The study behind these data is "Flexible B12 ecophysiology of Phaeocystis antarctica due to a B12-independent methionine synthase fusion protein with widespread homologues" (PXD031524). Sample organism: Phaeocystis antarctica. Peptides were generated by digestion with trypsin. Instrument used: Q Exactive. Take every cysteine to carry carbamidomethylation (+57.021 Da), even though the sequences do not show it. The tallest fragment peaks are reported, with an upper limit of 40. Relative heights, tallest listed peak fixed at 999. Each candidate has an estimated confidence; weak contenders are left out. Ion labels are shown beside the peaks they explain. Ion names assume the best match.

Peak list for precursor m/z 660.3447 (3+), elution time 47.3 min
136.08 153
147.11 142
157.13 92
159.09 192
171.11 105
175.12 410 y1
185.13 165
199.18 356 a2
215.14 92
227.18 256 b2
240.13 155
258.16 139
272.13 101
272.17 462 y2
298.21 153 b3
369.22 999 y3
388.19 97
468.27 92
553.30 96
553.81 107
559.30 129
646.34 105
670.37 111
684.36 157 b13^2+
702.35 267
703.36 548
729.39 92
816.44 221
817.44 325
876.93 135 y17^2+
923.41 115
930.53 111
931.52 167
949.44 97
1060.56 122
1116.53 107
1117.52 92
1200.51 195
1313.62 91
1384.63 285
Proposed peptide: LIAISTEGVDRPDGADPPR (0.90)
Molecular formula: C84H139N25O30
Theoretical neutral mass: 1978.0120 Da
Error: +0.2 ppm
Share of listed intensity explained: 37%
Bond coverage: 6 of 18
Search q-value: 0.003
Source protein: NAD(P)-binding domain-containing protein (PANT1444_LOCUS18598, A0A7S0ND53)
Position in protein: 131-149
Protein's organism: Phaeocystis antarctica
Precursor neutral mass: 1978.012 Da
Order taken from the database: I4-D13, G14-D16